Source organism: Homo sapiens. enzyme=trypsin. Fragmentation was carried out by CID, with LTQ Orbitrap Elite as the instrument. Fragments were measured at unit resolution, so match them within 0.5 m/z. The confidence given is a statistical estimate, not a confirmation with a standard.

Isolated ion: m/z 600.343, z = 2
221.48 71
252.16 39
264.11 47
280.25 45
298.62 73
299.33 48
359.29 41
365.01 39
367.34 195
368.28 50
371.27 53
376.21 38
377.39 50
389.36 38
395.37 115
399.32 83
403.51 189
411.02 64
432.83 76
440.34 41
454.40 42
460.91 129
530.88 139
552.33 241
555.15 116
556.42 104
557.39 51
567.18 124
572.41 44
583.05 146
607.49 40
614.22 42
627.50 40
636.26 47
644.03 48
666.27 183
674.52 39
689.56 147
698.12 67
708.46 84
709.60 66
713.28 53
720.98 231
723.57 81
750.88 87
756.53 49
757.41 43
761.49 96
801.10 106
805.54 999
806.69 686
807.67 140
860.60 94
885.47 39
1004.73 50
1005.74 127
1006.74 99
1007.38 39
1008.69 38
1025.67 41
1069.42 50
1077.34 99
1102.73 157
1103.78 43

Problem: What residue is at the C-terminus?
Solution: R, that is, arginine.

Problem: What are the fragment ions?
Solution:
- 367.34: a4
- 371.27: y3-H2O
- 377.39: b4-H2O
- 389.36: y3
- 395.37: b4
- 403.51: y7^2+
- 607.49: y5
- 708.46: y6
- 805.54: y7
- 1005.74: y9
- 1006.74: y9 iso1
- 1025.67: b10
- 1102.73: y10
- 1103.78: y10 iso1

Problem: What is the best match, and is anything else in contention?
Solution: PPSIPTFATLR - 99%

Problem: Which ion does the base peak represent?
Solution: Peak at m/z 805.54, assigned y7: the last 7 residues (PTFATLR), charge 1+.

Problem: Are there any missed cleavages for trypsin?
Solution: Missed cleavages: none.

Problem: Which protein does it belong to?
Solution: Beta-2-glycoprotein 1 (APOH, P02749), residues 144 to 154.